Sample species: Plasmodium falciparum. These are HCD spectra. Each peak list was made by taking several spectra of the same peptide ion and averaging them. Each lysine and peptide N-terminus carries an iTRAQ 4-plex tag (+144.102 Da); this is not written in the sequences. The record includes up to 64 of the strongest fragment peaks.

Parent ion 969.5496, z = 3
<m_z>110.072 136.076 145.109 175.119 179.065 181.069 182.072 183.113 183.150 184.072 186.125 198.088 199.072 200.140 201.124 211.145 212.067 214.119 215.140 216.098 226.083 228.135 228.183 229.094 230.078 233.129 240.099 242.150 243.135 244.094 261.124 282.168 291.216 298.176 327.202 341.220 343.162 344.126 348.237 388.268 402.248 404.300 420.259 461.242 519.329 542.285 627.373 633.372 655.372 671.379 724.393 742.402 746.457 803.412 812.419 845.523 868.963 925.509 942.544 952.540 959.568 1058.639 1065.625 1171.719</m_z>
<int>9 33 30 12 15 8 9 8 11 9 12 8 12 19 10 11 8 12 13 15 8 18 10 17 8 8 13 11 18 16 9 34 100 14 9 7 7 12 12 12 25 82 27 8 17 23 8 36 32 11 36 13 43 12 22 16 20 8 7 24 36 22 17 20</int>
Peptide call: HPYISPLINNNTNILVNVLNDLK [99%]
Modified residues: only the fixed ones | Formula: C126[13C]6H216N34[15N]2O37 | Calculated mass: 2905.6269 Da | Intensity explained: 74% | Bond coverage: 15 of 22 | Order not fixed by the main ion series: P2-Y3, P6-L7, N9-I14
Assigned peaks:
* 291.216 = y1+
* 404.300 = y2+
* 746.457 = y5+
* 724.393 = b5-H2O+
* 633.372 = y4+
* 959.568 = y7+
* 282.168 = b1+
* 136.076 = Imm-Y
* 655.372 = b4+
* 145.109 = cleaved tag
* 952.540 = b7+
* 542.285 = b3+
* 1058.639 = y8+
* 1171.719 = y9+
* 200.140 = internal IN-CO
* 228.135 = internal IN
* 229.094 = internal NN
* 1065.625 = b8+
* 519.329 = y3+
* 845.523 = y6+
* 216.098 = internal NT
* 298.176 = internal ISP
* 742.402 = b5+
* 803.412 = b13-NH3++
* 214.119 = internal VN
* 186.125 = internal VN-CO
* 671.379 = internal PYISPL
* 211.145 = internal PL
* 183.150 = internal PL-CO
* 201.124 = internal IS
* 261.124 = internal PY
* 110.072 = Imm-H
* 327.202 = internal LVN
* 183.113 = internal IS-H2O
* 461.242 = internal PYIS
* 627.373 = a4+
* 233.129 = internal PY-CO
* 198.088 = internal NT-H2O
* 230.078 = internal ND
* 343.162 = internal LND
* 942.544 = y7-NH3+
* 341.220 = internal LIN